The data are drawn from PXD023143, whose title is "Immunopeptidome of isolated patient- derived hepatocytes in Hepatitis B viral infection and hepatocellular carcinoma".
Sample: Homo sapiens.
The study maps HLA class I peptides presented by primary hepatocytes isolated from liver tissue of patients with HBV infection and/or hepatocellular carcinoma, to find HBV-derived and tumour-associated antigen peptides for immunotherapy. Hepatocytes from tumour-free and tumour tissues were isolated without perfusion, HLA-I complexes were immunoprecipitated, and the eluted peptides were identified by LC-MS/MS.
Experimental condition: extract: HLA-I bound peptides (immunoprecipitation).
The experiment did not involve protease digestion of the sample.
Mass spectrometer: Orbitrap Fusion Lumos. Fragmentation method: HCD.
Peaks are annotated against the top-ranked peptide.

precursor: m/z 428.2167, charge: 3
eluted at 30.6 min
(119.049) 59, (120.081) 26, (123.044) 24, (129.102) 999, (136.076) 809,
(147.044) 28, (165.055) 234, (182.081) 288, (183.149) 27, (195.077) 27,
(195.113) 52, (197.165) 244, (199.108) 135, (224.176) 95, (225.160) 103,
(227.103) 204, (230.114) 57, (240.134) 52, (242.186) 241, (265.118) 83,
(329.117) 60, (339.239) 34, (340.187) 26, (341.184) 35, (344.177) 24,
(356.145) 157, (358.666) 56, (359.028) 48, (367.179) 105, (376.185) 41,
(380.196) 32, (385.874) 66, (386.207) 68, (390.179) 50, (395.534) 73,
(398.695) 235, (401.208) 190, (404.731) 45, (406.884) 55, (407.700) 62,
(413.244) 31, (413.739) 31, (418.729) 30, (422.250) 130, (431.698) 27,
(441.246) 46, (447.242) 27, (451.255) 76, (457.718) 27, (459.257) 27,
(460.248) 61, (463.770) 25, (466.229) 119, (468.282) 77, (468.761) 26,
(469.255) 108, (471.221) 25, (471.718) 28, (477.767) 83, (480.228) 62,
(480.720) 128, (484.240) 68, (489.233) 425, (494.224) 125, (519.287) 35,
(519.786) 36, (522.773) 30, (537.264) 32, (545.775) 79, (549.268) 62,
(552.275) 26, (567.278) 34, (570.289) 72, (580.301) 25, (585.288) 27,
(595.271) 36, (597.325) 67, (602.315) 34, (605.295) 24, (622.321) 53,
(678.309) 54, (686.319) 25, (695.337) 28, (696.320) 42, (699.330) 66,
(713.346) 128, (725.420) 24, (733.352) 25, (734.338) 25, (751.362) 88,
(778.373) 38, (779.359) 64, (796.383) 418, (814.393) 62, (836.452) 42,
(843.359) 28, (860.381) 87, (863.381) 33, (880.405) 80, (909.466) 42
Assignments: 136.08 [Y immonium] | 182.08 [y1] | 224.18 [b2-H2O] | 225.16 [b2-NH3] | 242.19 [b2] | 265.12 [y2-CH4SO] | 329.12 [y2] | 339.24 [b3] | 340.19 [internal-LPE] | 356.15 [internal-PEE] | 404.73 [b7-H2O++] | 406.88 [precursor-CH4SO+++] | 413.74 [b7++] | 451.26 [b4-NH3] | 468.28 [b4] | 468.76 [b8-H2O++] | 469.26 [b8-NH3++] | 477.77 [b8++] | 484.24 [internal-PEEK] | 494.22 [y4-CH4SO] | 580.30 [b5-NH3] | 585.29 [internal-PEEKT] | 597.33 [b5] | 622.32 [y5-CH4SO] | 686.32 [y5] | 713.35 [internal-PEEKTQ] | 725.42 [b6] | 751.36 [y6-CH4SO] | 880.41 [y7-CH4SO]
What it could be: {"KLPEEKTQM[Oxidation]Y": 0.99}
Formula: C56H91N13O19S
Calculated mass: 1281.6275 Da
Precursor mass error: +0.6 ppm
Matched intensity: 34%
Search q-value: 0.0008
Protein: Aldehyde oxidase (AOX1, Q06278)
Position in protein: 325-334
Precursor neutral mass: 1281.628 Da
Order not fixed by the main ion series: K1-L2